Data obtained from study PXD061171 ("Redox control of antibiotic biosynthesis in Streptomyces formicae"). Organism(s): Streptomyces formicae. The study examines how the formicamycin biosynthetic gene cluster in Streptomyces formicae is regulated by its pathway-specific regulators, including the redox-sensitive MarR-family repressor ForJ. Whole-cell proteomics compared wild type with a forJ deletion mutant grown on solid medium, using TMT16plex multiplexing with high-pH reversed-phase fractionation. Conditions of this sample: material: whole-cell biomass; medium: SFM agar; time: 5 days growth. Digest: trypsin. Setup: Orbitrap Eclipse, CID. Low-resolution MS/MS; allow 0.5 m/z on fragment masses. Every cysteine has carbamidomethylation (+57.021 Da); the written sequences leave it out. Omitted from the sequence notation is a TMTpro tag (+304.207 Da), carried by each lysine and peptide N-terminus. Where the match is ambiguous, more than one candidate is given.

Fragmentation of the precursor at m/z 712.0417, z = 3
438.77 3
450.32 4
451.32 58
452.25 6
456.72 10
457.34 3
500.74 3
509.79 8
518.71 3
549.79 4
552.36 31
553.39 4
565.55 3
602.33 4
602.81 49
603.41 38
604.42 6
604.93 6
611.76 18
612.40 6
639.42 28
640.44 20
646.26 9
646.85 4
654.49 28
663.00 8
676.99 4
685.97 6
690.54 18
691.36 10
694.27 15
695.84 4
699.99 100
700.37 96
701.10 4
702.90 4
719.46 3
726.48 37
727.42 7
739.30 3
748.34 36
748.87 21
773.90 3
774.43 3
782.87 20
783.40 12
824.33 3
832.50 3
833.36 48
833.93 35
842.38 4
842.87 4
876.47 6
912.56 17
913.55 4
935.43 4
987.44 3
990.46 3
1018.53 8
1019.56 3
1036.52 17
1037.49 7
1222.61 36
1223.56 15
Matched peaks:
451.32	y1
452.25	y1 isotope
456.72	y5++
509.79	b6-H2O++
549.79	y6++
552.36	y2
553.39	y2 isotope
602.81	b7-H2O++
611.76	b7++
639.42	y3
695.84	b8-H2O++
719.46	b3
726.48	y4
727.42	y4 isotope
748.34	b9++
782.87	b10-H2O++
833.36	b11-H2O++
912.56	y5
913.55	y5 isotope
935.43	b5
1018.53	b6-H2O
1019.56	b6-H2O isotope
1036.52	b6
1037.49	b6 isotope
1222.61	b7
1223.56	b7 isotope
Putative peptide: EVWDTTWWSSTK [secure]
Theoretical neutral mass: 2133.1028 Da; Cleavages seen: 8 of 11